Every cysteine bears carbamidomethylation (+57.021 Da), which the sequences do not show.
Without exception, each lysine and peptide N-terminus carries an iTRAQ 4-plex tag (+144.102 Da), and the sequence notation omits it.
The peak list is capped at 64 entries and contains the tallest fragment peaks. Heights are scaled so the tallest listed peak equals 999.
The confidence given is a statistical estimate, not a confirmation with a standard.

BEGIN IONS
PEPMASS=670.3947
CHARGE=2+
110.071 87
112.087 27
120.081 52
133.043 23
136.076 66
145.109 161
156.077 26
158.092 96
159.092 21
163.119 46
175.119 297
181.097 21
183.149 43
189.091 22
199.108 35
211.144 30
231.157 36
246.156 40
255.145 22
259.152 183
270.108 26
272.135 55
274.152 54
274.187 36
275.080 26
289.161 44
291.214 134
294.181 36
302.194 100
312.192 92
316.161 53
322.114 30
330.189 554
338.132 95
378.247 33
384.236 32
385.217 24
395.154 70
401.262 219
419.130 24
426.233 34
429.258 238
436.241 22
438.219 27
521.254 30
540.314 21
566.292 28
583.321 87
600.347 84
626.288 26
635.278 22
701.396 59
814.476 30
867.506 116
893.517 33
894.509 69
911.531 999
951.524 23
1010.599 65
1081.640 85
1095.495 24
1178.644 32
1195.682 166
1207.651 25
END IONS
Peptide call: NAVPITPTLNR
How sure: 99%
Runners-up: none found
PTMs: only the fixed ones | Share of listed intensity explained: 71% | Backbone bonds with an ion: 8 of 10 | Source protein: Alpha-S2-casein (CSN1S2, P02663) | Position in protein: 130-140
Fragment assignments:
911.531,y8
330.189,b2
175.119,y1
429.258,b3
401.262,a3
259.152,b1
145.109,cleaved tag
302.194,a2
158.092,y1-NH3
312.192,internal PIT
583.321,y5-NH3
1081.640,y10
600.347,y5
894.509,y8-NH3
1010.599,y9
701.396,y6
272.135,y2-NH3
289.161,y2
183.149,internal PI-CO
294.181,internal PIT-H2O
231.157,a1
199.108,internal TP
426.233,internal PTLN
893.517,y8-H2O
384.236,y3-H2O
814.476,y7
211.144,internal PI
112.087,immonium R-NH3
385.217,y3-NH3
181.097,internal TP-H2O

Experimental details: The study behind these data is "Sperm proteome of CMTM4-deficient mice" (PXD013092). In terms of species, the sample is from Mus musculus. Sample details: material: sperm; itraq mix: Cmtm4 knockout and wild type. The digesting enzyme was trypsin. Measured on Q Exactive.